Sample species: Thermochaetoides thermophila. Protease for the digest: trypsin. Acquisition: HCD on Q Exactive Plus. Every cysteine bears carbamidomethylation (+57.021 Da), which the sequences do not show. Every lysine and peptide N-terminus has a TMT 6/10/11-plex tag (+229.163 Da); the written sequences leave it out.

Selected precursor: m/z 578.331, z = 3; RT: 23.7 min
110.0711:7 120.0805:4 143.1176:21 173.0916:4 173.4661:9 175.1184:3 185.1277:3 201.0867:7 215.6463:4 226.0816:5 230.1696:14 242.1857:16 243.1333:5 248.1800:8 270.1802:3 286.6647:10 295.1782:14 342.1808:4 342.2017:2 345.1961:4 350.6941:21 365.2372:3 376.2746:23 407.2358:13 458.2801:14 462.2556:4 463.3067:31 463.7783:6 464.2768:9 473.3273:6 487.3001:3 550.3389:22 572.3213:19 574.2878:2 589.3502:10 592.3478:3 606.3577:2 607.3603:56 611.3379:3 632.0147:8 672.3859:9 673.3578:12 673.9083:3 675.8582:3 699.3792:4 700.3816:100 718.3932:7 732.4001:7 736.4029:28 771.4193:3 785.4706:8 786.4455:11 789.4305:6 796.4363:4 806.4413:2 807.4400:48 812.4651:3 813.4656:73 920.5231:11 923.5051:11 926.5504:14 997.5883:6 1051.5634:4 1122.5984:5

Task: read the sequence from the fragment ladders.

Converting the precursor at m/z 578.331 (3+) to neutral mass gives 1731.971 Da.

y series, C-terminal residue first, counted from water plus a proton (19.018):
y1 376.2746: +357.2568 = K(+229.16)
y2 463.3067: +87.0321 = S
y3 550.3389: +87.0322 = S
y4 607.3603: +57.0214 = G
y5 736.4029: +129.0426 = E
y6 807.4400: +71.0371 = A
y7 920.5231: +113.0831 = L/I
Subtract the last y ion from the whole peptide (MH+): 812.46 = a stretch of undetermined residues

The b ladder begins at 1.007 (a proton) and is read from the N-terminus:
b1 345.1961: +344.1888 = D with the terminal +229.16
b2 458.2801: +113.0840 = L/I
b3 572.3213: +114.0412 = N
b4 700.3816: +128.0603 = Q
b5 813.4656: +113.0840 = L/I
b6 926.5504: +113.0848 = L/I
b7 997.5883: +71.0379 = A

The matched peptide is DINQLIAEGSSK, calculated mass 1731.977 Da. The mass differences alone cannot distinguish L from I.

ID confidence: very high, 99%
Peaks accounted for: internal AE-CO (173.0916), internal IA (185.1277), internal AE (201.0867), cleaved tag (230.1696), y4-H2O++ (295.1782), b1+ (345.1961), y1+ (376.2746), b2+ (458.2801), y2+ (463.3067), y3+ (550.3389), b3+ (572.3213), y4-H2O+ (589.3502), y4+ (607.3603), a4+ (672.3859), b4+ (700.3816), y5-H2O+ (718.3932), y5+ (736.4029), a5+ (785.4706), y6-H2O+ (789.4305), b5-NH3+ (796.4363), y6+ (807.4400), b5+ (813.4656), y7+ (920.5231), b6+ (926.5504), b7+ (997.5883)